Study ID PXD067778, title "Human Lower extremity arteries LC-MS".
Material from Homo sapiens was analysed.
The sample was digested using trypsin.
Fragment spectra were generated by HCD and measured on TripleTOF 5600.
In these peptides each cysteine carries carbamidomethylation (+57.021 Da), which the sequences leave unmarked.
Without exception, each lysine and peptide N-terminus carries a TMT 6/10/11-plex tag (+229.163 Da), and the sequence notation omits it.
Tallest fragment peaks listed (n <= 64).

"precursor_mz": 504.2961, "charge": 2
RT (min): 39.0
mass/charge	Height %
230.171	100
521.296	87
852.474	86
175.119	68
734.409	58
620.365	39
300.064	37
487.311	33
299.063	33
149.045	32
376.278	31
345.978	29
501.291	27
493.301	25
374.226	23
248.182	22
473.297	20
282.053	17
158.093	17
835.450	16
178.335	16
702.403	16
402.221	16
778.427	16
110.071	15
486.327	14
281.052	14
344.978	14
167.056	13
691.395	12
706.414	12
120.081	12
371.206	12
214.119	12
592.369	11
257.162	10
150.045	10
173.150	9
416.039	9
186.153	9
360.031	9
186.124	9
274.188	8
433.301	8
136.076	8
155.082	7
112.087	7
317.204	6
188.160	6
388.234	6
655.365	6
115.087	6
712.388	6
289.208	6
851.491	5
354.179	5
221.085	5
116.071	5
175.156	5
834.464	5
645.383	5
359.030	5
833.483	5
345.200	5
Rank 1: SGFVNVR
Estimated confidence: 99%
Precursor error: +1.4 ppm; Matched intensity: 44%; Bond coverage: 6 of 6; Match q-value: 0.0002; Species: Homo sapiens; Neutral mass: 1006.578 Da
Ions assigned: 112.087 Imm-R-NH3; 120.081 Imm-F; 158.093 y1-NH3; 175.119 y1; 230.171 cleaved tag; 257.162 y2-NH3; 274.188 y2; 289.208 a1; 317.204 b1; 371.206 y3-NH3; 374.226 b2; 388.234 y3; 493.301 a3; 521.296 b3; 592.369 a4; 620.365 b4; 691.395 y6; 706.414 a5; 734.409 b5; 833.483 b6